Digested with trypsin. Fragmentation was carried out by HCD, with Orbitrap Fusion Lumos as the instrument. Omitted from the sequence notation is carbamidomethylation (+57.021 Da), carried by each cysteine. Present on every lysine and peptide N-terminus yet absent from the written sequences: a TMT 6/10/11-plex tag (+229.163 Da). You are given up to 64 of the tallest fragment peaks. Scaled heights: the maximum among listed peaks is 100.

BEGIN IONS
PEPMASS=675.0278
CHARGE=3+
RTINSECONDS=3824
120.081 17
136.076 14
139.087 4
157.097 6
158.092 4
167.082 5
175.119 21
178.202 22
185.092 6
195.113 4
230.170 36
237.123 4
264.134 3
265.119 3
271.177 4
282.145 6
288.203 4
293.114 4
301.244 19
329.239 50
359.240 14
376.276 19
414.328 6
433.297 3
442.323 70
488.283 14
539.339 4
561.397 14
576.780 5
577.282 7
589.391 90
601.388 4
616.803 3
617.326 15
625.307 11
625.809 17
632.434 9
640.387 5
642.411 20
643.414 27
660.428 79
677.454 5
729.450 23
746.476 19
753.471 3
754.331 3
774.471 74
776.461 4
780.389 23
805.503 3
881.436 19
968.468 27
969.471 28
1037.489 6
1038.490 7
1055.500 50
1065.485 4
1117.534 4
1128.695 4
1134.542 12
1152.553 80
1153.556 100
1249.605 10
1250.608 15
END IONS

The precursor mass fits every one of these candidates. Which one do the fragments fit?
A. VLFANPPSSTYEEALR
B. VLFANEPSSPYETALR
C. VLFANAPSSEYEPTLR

Best fit: A
Matched b and y ion counts: 18 for A, 10 for B and 9 for C.

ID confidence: 0.99
Peak assignments: immonium F = 120.081, immonium Y = 136.076, internal-PS-CO = 157.097, y1-NH3 = 158.092, internal-PS-H2O = 167.082, y1 = 175.119, internal-PS = 185.092, internal-PP = 195.113, cleaved tag = 230.170, internal-TY-CO = 237.123, internal-PPS-H2O = 264.134, internal-TY = 265.119, y2-NH3 = 271.177, internal-PPS = 282.145, y2 = 288.203, internal-YE = 293.114, a1 = 301.244, b1 = 329.239, y3 = 359.240, a2 = 414.328, b2 = 442.323, y4 = 488.283, a3 = 561.397, y10^2+ = 576.780, y10^2+ M+1 = 577.282, b3 = 589.391, y5 = 617.326, y11^2+ = 625.307, a4 = 632.434, b4 = 660.428, a5 = 746.476, b5 = 774.471, y6 = 780.389, y7 = 881.436, y8 = 968.468, y8 M+1 = 969.471, y9-H2O = 1037.489, y9-H2O M+1 = 1038.490, y9 = 1055.500, y10-H2O = 1134.542, y10 = 1152.553, y10 M+1 = 1153.556, y11 = 1249.605, y11 M+1 = 1250.608